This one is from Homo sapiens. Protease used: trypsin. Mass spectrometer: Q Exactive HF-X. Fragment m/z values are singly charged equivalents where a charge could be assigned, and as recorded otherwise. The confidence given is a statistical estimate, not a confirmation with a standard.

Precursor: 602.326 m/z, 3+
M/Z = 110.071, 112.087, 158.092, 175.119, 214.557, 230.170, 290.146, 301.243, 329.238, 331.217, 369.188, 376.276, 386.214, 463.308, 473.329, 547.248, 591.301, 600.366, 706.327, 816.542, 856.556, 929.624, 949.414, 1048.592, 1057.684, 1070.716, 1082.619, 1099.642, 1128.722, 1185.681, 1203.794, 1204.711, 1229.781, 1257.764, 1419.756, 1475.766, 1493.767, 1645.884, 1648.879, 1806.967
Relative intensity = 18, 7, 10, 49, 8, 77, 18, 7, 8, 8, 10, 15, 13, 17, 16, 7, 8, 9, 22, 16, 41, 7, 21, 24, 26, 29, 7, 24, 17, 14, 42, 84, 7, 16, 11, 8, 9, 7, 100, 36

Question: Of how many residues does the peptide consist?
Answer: 11 residues.

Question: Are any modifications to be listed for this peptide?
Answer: Yes. Modification(s): a TMT 6/10/11-plex tag on the N-terminus and a TMT 6/10/11-plex tag on K8.

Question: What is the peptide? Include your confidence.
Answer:
- (+229.16)-TMEDQDLK(+229.16)PNR 0.99

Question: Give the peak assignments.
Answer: 175.12 = y1 | 386.21 = y3 | 856.56 = y5 | 1099.64 = y7 | 331.22 = b1 | 591.30 = b3 | 706.33 = b4 | 949.41 = b6 | 1419.76 = b8 | 158.09 = y1-NH3 | 369.19 = y3-NH3 | 1082.62 = y7-NH3 | 112.09 = immonium R-NH3 | 230.17 = cleaved tag

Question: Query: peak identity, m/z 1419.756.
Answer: At m/z 1419.756 the ion is b8, which denotes the first 8 residues (TMEDQDLK), charge 1+.

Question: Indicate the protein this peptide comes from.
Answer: General transcription factor IIH subunit 2-like protein (GTF2H2C, Q6P1K8), residues 70 to 80 (not unique: other genes encoding it, 1).

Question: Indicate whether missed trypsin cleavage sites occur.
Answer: None were missed.